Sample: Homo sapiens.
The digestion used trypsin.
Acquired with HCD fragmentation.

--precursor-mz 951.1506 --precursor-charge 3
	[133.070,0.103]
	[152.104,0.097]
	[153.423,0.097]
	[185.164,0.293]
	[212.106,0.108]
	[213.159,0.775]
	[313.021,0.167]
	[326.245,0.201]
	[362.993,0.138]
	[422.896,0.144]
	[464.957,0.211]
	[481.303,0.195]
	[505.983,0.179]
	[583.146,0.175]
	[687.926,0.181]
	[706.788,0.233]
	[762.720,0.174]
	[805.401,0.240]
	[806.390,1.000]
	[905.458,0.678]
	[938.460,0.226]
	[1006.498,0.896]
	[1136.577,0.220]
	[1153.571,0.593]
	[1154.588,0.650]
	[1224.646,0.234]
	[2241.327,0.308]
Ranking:
1. VLISGPNDASTVSLGNTAFTVSEDAGTVK selected as M+1, probable, 90%
Mods: none; From protein: Extracellular matrix organizing protein FRAS1 (FRAS1, Q86XX4); Protein's organism: Homo sapiens
Fragment assignments:
m/z 806.390: y8
m/z 905.458: y9
m/z 1006.498: y10
m/z 1153.571: y11
m/z 805.401: y16 2+
m/z 213.159: b2
m/z 326.245: b3
m/z 1154.588: b12
m/z 1136.577: b12-H2O
m/z 185.164: a2